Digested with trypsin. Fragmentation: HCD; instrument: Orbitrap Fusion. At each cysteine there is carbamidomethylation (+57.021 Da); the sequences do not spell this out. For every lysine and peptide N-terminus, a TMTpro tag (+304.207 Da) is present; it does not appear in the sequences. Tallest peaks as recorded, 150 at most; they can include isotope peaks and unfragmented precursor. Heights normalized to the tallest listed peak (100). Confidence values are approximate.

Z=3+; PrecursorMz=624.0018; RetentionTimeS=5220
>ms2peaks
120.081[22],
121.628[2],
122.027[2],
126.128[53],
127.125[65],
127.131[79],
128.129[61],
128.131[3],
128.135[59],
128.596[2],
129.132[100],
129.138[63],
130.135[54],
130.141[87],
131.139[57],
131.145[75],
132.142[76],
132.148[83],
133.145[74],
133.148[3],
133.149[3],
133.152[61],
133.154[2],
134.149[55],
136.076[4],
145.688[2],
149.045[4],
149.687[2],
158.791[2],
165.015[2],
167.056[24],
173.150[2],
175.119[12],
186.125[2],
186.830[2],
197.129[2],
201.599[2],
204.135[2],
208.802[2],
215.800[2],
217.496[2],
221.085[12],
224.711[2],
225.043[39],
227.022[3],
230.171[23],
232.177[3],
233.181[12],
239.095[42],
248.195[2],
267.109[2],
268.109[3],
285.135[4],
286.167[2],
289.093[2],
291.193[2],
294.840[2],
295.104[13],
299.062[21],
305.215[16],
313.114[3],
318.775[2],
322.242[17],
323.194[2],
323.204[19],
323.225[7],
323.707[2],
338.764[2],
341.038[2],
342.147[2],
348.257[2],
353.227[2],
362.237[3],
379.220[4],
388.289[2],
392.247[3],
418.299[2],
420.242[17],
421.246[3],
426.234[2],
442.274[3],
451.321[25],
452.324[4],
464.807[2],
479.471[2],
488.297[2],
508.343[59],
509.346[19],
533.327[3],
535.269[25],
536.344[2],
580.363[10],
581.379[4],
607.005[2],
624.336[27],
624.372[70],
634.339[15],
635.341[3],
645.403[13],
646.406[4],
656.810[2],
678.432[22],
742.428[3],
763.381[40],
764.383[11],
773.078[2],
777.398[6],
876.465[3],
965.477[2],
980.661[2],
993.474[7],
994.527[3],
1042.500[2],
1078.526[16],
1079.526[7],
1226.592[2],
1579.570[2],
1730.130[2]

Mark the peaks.
120.081: imm(F), 126.128: reporter ion, 127.125: reporter ion, 127.131: reporter ion, 128.129: reporter ion, 128.131: reporter ion, 128.135: reporter ion, 129.132: reporter ion, 129.138: reporter ion, 130.135: reporter ion, 130.141: reporter ion, 131.139: reporter ion, 131.145: reporter ion, 132.142: reporter ion, 132.148: reporter ion, 133.145: reporter ion, 133.148: reporter ion, 133.149: reporter ion, 133.152: reporter ion, 133.154: reporter ion, 134.149: reporter ion, 305.215: intact tag, 323.204: y_3 2+, 323.707: y_3 2+ iso1, 392.247: a_1, 420.242: b_1, 421.246: b_1 iso1, 451.321: y_1, 452.324: y_1 iso1, 508.343: y_2, 509.346: y_2 iso1, 535.269: b_2, 634.339: b_3, 635.341: b_3 iso1, 645.403: y_3, 646.406: y_3 iso1, 763.381: b_4, 764.383: b_4 iso1, 876.465: b_5, 994.527: y_6, 1078.526: b_7, 1079.526: b_7 iso1

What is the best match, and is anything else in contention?
DDVELSDFHGK - 99%

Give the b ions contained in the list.
b1, b2, b3, b4, b5 and b7.